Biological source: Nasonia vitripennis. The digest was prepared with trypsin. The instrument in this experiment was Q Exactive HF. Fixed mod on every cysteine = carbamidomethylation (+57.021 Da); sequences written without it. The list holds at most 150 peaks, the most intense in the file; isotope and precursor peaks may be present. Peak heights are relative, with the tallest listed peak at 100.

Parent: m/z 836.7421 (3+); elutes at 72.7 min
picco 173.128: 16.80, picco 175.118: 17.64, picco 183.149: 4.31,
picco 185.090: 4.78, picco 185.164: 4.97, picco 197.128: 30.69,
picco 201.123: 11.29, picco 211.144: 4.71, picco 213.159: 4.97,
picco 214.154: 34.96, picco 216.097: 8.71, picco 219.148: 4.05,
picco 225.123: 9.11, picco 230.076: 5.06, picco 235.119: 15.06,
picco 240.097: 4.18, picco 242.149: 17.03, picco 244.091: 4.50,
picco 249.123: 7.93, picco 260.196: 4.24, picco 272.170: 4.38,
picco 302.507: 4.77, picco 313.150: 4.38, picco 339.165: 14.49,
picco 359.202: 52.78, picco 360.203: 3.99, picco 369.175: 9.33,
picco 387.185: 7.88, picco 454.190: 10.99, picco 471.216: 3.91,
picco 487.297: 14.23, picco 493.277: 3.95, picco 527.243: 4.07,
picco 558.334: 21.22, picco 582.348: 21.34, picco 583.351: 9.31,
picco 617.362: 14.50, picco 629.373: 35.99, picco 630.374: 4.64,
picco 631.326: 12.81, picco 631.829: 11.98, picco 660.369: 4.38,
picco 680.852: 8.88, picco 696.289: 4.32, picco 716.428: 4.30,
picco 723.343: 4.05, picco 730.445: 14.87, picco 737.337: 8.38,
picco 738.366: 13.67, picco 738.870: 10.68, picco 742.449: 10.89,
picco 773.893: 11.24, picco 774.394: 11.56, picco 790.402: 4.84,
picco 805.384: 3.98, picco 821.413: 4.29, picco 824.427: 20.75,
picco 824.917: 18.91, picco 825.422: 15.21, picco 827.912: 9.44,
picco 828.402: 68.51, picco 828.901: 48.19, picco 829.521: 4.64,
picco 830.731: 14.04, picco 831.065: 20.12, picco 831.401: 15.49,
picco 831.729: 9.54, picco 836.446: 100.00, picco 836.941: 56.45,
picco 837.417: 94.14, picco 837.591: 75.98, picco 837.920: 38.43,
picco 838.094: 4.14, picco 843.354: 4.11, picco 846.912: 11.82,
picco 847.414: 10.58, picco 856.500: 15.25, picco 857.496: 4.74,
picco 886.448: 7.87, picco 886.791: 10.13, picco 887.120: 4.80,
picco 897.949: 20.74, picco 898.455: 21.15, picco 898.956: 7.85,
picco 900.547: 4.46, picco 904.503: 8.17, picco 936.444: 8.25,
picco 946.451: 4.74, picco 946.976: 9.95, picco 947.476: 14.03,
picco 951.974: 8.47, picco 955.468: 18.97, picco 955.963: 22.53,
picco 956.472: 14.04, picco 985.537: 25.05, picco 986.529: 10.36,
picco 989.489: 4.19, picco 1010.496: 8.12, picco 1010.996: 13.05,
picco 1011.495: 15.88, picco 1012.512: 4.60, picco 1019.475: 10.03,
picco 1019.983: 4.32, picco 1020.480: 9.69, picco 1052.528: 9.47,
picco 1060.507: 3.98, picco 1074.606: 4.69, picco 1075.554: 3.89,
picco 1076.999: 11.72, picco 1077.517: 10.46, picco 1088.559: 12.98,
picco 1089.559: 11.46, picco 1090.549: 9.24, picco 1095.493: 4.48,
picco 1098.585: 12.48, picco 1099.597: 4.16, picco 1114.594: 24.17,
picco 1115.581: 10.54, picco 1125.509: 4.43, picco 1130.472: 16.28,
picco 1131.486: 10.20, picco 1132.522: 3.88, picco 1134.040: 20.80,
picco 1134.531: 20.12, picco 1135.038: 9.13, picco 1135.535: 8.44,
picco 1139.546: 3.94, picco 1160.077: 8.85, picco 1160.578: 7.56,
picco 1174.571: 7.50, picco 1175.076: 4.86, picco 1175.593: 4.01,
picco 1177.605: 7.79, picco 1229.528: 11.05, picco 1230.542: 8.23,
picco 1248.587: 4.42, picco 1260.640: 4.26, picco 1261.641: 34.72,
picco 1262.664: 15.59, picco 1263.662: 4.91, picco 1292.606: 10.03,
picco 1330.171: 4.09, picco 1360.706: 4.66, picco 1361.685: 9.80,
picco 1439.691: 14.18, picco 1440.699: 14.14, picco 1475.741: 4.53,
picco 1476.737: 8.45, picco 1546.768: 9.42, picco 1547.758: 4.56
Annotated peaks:
y1 +R: 175.118
y3 +PS: 359.202
y4 +K: 487.297
y5 +A: 558.334
y6 +A: 629.373
y7 +L: 742.449
y8 +N: 856.500
y9 +E: 985.537
y9^2: 493.277
y10 +E: 1114.594
y11 +F: 1261.641
y11^2: 631.326
y12 +V: 1360.706
y12^2: 680.852
y13 +D: 1475.741
y13^2: 738.366
y14 +A: 1546.768
y14^2: 773.893
y15^2 +T: 824.427
y16^2 +F: 897.949
y17^2 +D: 955.468
y18^2 +Q: 1019.475
y19^2 +D: 1076.999
y20^2 +N: 1134.040
b2 +QL: 242.149
b4 +ND: 471.216
y17-H2O^2: 946.451
y18-H2O^2: 1010.496
y18-NH3^2: 1010.996
y20-NH3^2: 1125.509
b2-NH3: 225.123
b3-NH3: 339.165
b4-NH3: 454.190
b6-H2O: 696.289
b7-H2O: 843.354
b10-H2O: 1130.472
b11-H2O: 1229.528
a2: 214.154
precursor-H2O^3: 830.731
internal-PS: 185.090
internal-DQ-CO: 216.097
internal-ND: 230.076
internal-DQ: 244.091
internal-FT: 249.123
internal-TADV: 387.185
y3+i: 360.203
y6+i: 630.374
y11^2+i: 631.829
y13^2+i: 738.870
y14^2+i: 774.394
precursor-H2O^3+i: 831.065
precursor-H2O^3+2i: 831.401
precursor-H2O^3+3i: 831.729
y8+i: 857.496
y16^2+i: 898.455
y16^2+2i: 898.956
y17^2+i: 955.963
y17^2+2i: 956.472
y18-NH3^2+i: 1011.495
y18^2+i: 1019.983
y18^2+2i: 1020.480
b11-H2O+i: 1230.542
Peptide matches: {"QLNDQDFTADVFEENLAAKPSR": 0.99}
Mods: none
Monoisotopic mass: 2507.1928 Da
Precursor mass error: +4.6 ppm
Intensity explained: 42%
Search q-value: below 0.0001
Neutral mass: 2507.204 Da